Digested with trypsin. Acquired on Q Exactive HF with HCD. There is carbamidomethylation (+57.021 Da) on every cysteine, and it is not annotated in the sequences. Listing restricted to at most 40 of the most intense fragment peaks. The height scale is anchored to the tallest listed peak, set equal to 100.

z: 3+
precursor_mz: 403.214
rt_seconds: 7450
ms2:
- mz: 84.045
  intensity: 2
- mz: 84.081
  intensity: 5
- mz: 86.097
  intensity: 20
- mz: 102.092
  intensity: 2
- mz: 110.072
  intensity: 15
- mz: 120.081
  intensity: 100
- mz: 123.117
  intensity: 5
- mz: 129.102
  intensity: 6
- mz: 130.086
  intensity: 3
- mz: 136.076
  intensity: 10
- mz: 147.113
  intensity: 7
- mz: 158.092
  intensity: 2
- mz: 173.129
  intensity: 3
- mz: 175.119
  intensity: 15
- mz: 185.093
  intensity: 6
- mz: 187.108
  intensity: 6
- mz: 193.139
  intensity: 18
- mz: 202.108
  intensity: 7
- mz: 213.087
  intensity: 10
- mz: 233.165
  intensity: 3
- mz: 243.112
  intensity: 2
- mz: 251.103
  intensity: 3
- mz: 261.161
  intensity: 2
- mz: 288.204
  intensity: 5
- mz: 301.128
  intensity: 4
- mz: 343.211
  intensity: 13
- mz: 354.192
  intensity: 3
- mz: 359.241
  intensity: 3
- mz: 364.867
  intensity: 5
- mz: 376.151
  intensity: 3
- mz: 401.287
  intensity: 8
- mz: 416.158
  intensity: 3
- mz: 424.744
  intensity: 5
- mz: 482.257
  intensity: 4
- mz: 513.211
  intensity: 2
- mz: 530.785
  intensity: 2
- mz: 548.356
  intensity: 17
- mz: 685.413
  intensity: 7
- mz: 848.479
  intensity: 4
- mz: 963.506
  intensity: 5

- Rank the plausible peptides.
  FPDYHFLIR
Match probability: 99%

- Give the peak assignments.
  175.119 -> y1; 288.204 -> y2; 401.287 -> y3; 548.356 -> y4; 685.413 -> y5; 343.211 -> y5 2+; 848.479 -> y6; 424.744 -> y6 2+; 963.506 -> y7; 482.257 -> y7 2+; 530.785 -> y8 2+; 354.192 -> y8 3+; 158.092 -> y1-NH3; 185.093 -> PD-CO internal; 213.087 -> PD internal; 233.165 -> FL-CO internal; 261.161 -> FL internal; 301.128 -> YH internal; 376.151 -> PDY internal; 416.158 -> DYH internal; 513.211 -> PDYH internal; 86.097 -> L/I immonium; 110.072 -> H immonium; 120.081 -> F immonium; 136.076 -> Y immonium